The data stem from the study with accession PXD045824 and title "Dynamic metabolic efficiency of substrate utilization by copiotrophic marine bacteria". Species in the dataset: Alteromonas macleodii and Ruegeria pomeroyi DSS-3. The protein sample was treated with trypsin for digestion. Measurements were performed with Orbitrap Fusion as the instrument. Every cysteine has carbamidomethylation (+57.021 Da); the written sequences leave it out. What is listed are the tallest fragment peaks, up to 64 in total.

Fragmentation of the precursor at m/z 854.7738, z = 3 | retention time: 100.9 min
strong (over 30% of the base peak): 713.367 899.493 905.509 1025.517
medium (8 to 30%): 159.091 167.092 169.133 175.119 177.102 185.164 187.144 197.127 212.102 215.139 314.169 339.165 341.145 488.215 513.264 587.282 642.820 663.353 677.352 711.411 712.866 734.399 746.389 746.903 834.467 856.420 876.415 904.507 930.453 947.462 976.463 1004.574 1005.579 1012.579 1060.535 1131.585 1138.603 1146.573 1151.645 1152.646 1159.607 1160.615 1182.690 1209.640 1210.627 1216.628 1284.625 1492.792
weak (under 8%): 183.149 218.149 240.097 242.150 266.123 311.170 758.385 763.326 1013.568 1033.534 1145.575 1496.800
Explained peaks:
175.12	y1
711.41	y7
1025.52	y10
513.26	y10++
1138.60	y11
1209.64	y12
240.10	b2
339.17	b3
763.33	b7
876.42	b8
947.46	b9
1060.54	b10
1159.61	b11
1216.63	b12
677.35	b13++
712.87	b14++
212.10	a2
311.17	a3
266.12	int. GHA
713.37	b14++ isotope
1160.62	b11 isotope
Proposed peptide: [-17.0265]-QQVATHDLALVGHALPGCPAPISAR
Confidence in the match: fairly confident
Elemental formula: C112H180N34O33S; Monoisotopic mass: 2561.3173 Da; Precursor error: -6.9 ppm; Cleavages seen: 13 of 24; Source protein: Lipopolysaccharide core biosynthesis mannosyltransferase (lpcC, Q5LPP7); Location: 26-50; Organism: Ruegeria pomeroyi; Observed mass: 2561.300 Da; Order taken from the database: Q1-Q2, A4-D7, P16-C18, P19-A24